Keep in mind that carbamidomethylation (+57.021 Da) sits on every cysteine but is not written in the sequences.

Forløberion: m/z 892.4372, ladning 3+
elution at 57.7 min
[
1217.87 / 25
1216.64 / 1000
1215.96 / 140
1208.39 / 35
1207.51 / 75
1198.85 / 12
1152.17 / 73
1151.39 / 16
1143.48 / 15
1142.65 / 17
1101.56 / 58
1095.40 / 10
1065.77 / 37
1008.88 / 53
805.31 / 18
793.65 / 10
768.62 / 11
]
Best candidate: IKSSAPLASSEANVDTSKQTNATEPE [90%]
Elemental formula: C110H183N31O46
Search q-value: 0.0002
Species: Schizosaccharomyces pombe
Observed mass: 2674.290 Da
Stretches of unproven order: I1-T20, A22-E24, P25-E26
Peaks accounted for: b20(2+) 1008.88 | b21(2+) 1065.77 | b24(2+) 1215.96

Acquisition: The sample derives from Schizosaccharomyces pombe OY26. The digesting enzyme was Glu-C. Spectra were acquired by CID fragmentation; the instrument was LTQ Orbitrap Elite. Fragment tolerance: 0.5 m/z.